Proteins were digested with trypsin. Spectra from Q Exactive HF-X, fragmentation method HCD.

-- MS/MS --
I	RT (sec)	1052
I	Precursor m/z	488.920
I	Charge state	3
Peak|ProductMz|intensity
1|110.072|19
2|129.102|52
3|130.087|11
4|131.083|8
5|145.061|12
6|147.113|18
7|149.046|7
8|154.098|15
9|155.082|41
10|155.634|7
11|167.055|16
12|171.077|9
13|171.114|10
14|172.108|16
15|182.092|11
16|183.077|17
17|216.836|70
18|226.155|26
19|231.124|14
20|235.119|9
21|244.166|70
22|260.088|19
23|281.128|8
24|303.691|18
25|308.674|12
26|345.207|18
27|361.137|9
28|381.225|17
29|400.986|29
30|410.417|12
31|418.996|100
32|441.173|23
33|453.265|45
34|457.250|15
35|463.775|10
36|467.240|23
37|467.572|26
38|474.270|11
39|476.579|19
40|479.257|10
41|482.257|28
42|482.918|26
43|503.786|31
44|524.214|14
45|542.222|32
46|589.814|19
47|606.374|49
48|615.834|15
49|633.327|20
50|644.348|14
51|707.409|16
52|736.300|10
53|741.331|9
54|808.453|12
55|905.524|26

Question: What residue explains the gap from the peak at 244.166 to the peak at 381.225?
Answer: It works out to 137.059, which fits histidine (H) (residue mass 137.059).

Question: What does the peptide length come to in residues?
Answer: The peptide has 14 residues.

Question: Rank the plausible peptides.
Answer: QASGDTPTTPKHPK
Chance of being right: 0.99

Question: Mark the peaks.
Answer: {"imm(H)": 110.07, "y1-H2O": 129.10, "y1-NH3": 130.09, "int SG": 145.06, "y1": 147.11, "a2": 172.11, "b2-H2O": 182.09, "b2-NH3": 183.08, "y2-H2O": 226.16, "int HP": 235.12, "y2": 244.17, "int SGD": 260.09, "y5++": 303.69, "y6-H2O++": 345.21, "int SGDT": 361.14, "y3": 381.23, "b5-H2O": 441.17, "y8++": 453.27, "precursor-H2O+++": 482.92, "y9++": 503.79, "b6-H2O": 542.22, "y11++": 589.81, "y5": 606.37, "y12++": 633.33, "y8": 905.52}

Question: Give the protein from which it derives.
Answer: Calcineurin-binding protein cabin-1 (Cabin1, G3X8Q1), residues 1920 to 1933; it is shared, with other genes numbering 1.

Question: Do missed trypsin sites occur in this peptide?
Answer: Missed sites: 1, after K11.

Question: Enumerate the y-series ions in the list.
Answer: y1, y2, y3, y5, y8, y9, y11 and y12.